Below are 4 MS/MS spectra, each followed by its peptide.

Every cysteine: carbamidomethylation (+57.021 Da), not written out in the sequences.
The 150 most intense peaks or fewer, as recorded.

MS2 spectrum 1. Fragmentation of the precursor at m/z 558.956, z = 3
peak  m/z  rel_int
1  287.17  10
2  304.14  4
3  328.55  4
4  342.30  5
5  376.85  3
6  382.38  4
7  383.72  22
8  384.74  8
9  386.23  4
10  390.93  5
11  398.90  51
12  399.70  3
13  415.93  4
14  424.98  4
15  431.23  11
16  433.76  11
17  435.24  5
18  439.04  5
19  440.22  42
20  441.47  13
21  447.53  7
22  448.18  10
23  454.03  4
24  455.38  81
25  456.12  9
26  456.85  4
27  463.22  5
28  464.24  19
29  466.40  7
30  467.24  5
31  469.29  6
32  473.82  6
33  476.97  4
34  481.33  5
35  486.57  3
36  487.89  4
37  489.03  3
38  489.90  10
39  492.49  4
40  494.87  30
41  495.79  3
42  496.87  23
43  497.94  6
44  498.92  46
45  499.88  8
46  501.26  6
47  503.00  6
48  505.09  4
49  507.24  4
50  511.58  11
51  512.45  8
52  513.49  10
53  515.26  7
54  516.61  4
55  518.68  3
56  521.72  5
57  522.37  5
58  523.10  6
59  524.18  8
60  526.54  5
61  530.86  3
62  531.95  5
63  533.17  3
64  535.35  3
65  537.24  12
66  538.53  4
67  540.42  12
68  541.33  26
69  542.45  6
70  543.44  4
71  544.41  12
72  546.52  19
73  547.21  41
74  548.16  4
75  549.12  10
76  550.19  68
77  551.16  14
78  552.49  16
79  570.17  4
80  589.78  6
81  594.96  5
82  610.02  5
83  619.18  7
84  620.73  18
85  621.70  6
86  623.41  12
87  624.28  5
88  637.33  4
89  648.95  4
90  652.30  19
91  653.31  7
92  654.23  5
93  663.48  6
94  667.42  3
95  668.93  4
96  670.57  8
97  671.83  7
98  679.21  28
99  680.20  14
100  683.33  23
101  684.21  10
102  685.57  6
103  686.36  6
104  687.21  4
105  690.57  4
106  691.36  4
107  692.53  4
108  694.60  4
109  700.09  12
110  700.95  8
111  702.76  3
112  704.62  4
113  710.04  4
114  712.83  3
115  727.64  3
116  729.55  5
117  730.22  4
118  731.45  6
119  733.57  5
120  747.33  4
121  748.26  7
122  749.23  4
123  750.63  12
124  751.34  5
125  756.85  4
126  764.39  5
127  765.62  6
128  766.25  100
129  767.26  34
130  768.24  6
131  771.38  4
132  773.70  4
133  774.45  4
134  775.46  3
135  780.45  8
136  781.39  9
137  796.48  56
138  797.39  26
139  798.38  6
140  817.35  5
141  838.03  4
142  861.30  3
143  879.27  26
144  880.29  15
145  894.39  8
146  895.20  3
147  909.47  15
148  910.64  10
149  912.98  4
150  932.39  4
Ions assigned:
304.14	y2
383.72	y6(2+)
398.90	b7(2+)
435.24	y3
440.22	y7(2+)
455.38	b8(2+)
489.90	b9-H2O(2+)
496.87	y8(2+)
498.92	b9(2+)
550.19	y4
551.16	y4 isotope
620.73	b11(2+)
679.21	y5
680.20	y5 isotope
683.33	b6
684.21	b6 isotope
766.25	y6
767.26	y6 isotope
796.48	b7
797.39	b7 isotope
879.27	y7
880.29	y7 isotope
909.47	b8
910.64	b8 isotope
Candidate: TGKPLWIISEDMER 99%
Calculated monoisotopic mass: 1673.8447 Da | Share of listed intensity explained: 47% | Bond coverage: 7 of 13

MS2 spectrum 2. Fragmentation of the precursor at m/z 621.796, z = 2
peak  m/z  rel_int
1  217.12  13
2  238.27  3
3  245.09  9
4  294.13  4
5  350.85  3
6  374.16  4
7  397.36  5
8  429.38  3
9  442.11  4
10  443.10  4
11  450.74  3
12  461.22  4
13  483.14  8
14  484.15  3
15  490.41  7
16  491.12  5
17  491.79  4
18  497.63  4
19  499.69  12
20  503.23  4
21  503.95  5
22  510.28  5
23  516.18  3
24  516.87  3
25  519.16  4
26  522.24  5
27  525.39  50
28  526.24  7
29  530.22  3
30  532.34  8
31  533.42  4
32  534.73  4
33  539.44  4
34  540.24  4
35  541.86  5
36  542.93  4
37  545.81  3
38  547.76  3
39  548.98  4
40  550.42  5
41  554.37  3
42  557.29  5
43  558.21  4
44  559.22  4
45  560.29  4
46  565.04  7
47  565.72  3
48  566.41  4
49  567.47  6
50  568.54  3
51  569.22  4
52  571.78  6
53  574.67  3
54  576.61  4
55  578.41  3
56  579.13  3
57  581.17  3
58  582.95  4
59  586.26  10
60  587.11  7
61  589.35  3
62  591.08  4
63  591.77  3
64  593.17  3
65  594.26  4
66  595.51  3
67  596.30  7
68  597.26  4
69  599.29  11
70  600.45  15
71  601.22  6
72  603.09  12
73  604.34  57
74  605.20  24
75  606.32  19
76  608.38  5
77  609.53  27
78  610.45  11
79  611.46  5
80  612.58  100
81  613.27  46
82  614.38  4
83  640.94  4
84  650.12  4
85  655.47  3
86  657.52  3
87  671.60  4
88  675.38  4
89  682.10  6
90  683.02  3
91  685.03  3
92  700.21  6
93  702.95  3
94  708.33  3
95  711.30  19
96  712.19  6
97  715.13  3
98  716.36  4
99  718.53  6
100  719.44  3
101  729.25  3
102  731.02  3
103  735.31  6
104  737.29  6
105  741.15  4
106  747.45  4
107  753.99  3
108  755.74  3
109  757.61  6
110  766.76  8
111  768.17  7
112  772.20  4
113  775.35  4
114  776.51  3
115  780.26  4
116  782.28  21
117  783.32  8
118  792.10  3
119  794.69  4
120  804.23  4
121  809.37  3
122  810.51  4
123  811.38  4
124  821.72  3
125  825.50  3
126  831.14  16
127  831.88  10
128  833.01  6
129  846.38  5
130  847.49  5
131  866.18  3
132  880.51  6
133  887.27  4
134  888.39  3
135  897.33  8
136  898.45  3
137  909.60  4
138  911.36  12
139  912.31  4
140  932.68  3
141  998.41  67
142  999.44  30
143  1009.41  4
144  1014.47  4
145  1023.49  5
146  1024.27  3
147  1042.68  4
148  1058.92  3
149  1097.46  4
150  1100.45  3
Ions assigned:
217.12	a2 or y2-NH3
245.09	b2
461.22	b4
499.69	y8(2+)
525.39	y4
526.24	y4 isotope
612.58	precursor-H2O(2+)
711.30	y5
712.19	y5 isotope
782.28	y6
783.32	y6 isotope
846.38	b7
911.36	y7
912.31	y7 isotope
998.41	y8
999.44	y8 isotope
1009.41	b8
Candidate: MLSEAWQYSK 99%
Calculated monoisotopic mass: 1241.5751 Da | Share of listed intensity explained: 33% | Bond coverage: 7 of 9 | Protein match: Malonate--CoA ligase (KP509_31G052400, A0A8T2R074)

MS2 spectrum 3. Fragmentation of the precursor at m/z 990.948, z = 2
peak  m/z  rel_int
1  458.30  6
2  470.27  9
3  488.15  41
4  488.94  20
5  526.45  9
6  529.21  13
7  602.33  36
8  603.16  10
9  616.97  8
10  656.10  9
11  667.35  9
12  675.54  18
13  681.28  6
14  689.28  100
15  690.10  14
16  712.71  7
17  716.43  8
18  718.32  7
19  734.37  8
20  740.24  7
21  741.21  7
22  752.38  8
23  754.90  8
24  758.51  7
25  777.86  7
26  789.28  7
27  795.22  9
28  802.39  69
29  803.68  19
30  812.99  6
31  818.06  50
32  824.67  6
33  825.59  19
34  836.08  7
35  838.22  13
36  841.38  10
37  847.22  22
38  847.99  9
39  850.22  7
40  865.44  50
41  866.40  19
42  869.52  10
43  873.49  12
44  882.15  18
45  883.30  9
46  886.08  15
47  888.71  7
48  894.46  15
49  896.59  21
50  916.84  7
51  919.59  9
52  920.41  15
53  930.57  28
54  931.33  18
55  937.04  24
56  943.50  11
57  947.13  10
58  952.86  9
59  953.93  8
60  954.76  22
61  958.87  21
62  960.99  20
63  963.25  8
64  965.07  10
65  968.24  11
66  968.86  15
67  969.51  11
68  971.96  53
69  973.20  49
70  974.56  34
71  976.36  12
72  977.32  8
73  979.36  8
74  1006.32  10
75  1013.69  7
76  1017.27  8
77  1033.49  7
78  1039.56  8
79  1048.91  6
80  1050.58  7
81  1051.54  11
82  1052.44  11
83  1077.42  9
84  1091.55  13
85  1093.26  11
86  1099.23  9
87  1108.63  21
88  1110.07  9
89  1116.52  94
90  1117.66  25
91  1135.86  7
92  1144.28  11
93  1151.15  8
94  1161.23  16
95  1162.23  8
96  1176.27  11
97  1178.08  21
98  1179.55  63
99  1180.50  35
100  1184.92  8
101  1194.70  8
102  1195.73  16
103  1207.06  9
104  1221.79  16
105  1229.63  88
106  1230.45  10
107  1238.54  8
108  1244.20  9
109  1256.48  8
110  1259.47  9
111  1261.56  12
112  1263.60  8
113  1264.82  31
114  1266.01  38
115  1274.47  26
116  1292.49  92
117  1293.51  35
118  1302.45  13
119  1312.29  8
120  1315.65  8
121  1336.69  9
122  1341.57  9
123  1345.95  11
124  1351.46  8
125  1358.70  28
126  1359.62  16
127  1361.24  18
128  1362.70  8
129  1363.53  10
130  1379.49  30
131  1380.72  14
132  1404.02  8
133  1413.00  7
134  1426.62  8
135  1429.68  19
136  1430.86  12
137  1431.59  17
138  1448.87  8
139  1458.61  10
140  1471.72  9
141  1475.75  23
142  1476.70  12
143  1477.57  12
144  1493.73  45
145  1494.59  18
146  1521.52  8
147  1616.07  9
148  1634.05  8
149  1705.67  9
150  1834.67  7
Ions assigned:
470.27	y4-H2O
488.15	y4
602.33	y5
603.16	y5 isotope
689.28	y6
690.10	y6 isotope
734.37	b7-H2O
752.38	b7
802.39	y7
865.44	b8
866.40	b8 isotope
873.49	y8
882.15	y17(2+)
930.57	y9
969.51	y10-H2O
976.36	b9-H2O
977.32	b9-H2O isotope
1033.49	b10-H2O
1051.54	b10
1108.63	b11
1116.52	y11
1117.66	y11 isotope
1179.55	b12
1180.50	b12 isotope
1229.63	y12
1230.45	y12 isotope
1292.49	b13
1293.51	b13 isotope
1358.70	y13
1359.62	y13 isotope
1429.68	y14
1430.86	y14 isotope
1475.75	b15-H2O
1493.73	b15
1494.59	b15 isotope
1705.67	b17
1834.67	b18
Candidate: AFSDMAELEGGAISNPDEK 99%
Calculated monoisotopic mass: 1979.8782 Da | Share of listed intensity explained: 44% | Bond coverage: 13 of 18

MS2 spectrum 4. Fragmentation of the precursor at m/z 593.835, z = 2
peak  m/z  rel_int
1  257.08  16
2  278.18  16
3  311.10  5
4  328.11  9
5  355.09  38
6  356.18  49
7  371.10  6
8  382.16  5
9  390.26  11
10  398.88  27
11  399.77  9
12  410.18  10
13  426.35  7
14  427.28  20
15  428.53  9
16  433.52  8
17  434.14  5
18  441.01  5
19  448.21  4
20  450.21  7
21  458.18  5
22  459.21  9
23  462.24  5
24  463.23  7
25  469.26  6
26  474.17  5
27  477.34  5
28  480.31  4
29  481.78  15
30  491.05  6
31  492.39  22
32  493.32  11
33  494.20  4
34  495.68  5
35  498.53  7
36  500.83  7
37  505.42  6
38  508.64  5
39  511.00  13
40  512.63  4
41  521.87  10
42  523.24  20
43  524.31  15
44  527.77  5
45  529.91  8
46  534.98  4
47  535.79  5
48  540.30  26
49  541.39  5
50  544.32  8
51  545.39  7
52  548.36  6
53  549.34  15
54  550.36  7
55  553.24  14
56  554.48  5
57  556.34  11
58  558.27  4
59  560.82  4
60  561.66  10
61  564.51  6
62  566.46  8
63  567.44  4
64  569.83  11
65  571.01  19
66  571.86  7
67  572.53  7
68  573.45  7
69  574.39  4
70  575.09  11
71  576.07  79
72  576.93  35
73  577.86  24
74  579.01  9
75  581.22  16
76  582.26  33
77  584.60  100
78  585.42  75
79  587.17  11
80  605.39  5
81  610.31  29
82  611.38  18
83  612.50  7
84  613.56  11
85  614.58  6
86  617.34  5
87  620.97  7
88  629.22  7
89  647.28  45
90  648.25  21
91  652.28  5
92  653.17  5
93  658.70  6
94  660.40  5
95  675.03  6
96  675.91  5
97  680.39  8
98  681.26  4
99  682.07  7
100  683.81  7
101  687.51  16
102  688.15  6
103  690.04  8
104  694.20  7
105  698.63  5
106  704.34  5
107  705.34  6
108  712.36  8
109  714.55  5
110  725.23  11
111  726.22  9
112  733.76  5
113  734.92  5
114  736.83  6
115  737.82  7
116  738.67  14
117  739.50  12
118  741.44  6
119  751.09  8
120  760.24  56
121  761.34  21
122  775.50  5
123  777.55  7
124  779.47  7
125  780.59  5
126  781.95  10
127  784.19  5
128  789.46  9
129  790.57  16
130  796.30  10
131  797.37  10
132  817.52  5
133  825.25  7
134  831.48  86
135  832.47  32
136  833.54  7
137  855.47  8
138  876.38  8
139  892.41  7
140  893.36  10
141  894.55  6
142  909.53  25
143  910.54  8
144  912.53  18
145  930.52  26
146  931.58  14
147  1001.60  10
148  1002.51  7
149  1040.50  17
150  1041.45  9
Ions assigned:
257.08	b3
278.18	y2
356.18	b4
410.18	b5-NH3
427.28	b5
462.24	y4
523.24	b6-NH3
540.30	b6
541.39	b6 isotope
584.60	precursor-H2O(2+)
647.28	y6
648.25	y6 isotope
760.24	y7
761.34	y7 isotope
831.48	y8
832.47	y8 isotope
909.53	b10
910.54	b10 isotope
930.52	y9
931.58	y9 isotope
1001.60	y10
1002.51	y10 isotope
1040.50	b11
1041.45	b11 isotope
Candidate: ANAVALANALMK 99%
Calculated monoisotopic mass: 1185.6540 Da | Share of listed intensity explained: 34% | Bond coverage: 8 of 11 | Protein match: Serine hydroxymethyltransferase (KP509_16G071800, A0A8T2T1R5)

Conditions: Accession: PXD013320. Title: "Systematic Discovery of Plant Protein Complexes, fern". The biological material was derived from Ceratopteris richardii. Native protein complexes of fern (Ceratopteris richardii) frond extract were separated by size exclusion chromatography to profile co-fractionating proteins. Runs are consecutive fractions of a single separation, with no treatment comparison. Enzyme used for proteolysis: trypsin. Instrument for these spectra: Orbitrap Fusion. Fragment m/z values are accurate only to about 0.5.